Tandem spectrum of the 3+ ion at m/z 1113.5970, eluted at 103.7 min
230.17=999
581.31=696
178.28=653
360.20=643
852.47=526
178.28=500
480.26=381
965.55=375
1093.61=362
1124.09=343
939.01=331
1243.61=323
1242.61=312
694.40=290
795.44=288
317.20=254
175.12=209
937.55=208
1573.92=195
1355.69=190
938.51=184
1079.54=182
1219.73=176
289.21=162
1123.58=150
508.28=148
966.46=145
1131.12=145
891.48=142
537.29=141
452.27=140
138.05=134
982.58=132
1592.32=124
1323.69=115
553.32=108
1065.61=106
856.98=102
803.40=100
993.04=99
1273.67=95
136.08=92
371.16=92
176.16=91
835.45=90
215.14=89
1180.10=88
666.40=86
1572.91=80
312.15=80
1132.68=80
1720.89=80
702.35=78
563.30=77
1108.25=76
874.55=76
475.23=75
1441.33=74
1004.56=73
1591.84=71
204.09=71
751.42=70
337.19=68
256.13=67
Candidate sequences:
1. (tmt)-SYTITGLQPGTDYK(tmt)IYLYTLNDNAR [99%]
Mods: a TMT 6/10/11-plex tag on the N-terminus and a TMT 6/10/11-plex tag on K14; Chemical formula: C146[13C]8H238N34[15N]2O46; Theoretical neutral mass: 3337.7600 Da; Precursor error: +2.7 ppm; Intensity explained: 70%; Backbone bonds with an ion: 19 of 24; Stretches of unproven order: P9-D12, L20-N21, N23-A24
Fragment matches: 136.08: immonium Y | 175.12: y1 | 215.14: internal TI | 230.17: intact tag | 256.13: internal PGT | 289.21: a1 | 317.20: b1 | 360.20: y3 | 371.16: internal PGTD | 452.27: a2 | 475.23: y4 | 480.26: b2 | 553.32: a3 | 563.30: b3-H2O | 581.31: b3 | 666.40: a4 | 694.40: b4 | 702.35: y6 | 795.44: b5 | 803.40: y7 | 852.47: b6 | 856.98: y12(2+) | 891.48: internal PGTDYK(tmt) | 937.55: a7 | 938.51: y13(2+) | 939.01: y13(2+) M+1 | 965.55: b7 | 966.46: y8 | 1065.61: a8 | 1079.54: y9 | 1093.61: b8 | 1123.58: y17(2+) | 1124.09: y17(2+) M+1 | 1242.61: y10 | 1243.61: y10 M+1 | 1355.69: y11

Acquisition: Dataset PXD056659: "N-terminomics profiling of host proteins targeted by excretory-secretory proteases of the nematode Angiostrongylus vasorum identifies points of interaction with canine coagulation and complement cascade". The study covers Canis lupus familiaris and Angiostrongylus vasorum. Conditions of this sample: material: serum; health: healthy; tmt channels: Angiostrongylus vasorum ESP-treated and PBS control, 5 dogs each; extract: post-polymer N-terminal peptides (TAILS). Peptides were produced with trypsin as the protease. The instrument in this experiment was Orbitrap Fusion Lumos; ions were fragmented by HCD.